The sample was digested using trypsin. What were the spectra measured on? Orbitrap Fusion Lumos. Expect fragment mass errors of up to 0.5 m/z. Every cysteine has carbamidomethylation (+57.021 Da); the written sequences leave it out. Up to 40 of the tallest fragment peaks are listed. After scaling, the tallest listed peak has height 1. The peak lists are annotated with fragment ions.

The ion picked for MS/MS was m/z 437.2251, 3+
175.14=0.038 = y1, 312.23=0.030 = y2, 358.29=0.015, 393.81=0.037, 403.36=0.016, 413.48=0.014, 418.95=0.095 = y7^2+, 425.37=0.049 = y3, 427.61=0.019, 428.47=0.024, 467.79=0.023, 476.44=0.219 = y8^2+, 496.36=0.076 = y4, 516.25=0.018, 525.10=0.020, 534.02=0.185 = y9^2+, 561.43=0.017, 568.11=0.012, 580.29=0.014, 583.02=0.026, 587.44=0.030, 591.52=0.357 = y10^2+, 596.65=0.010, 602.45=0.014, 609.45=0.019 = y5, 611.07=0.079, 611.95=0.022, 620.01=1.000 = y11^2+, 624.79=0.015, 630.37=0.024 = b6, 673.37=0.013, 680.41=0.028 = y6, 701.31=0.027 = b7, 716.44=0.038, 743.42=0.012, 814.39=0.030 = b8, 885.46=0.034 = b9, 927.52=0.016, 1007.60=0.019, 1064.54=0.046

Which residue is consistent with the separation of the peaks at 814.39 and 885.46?
Gap of 71.07 observed, consistent with residue mass 71.04 for alanine (A).

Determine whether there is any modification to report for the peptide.
Nope.

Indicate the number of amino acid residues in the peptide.
12 residues.

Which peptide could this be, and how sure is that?
  AGDDDRALALHR	confident, 99%

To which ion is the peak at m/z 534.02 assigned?
It is y9^2+ at m/z 534.02: the last 9 residues (DDRALALHR), charge 2+.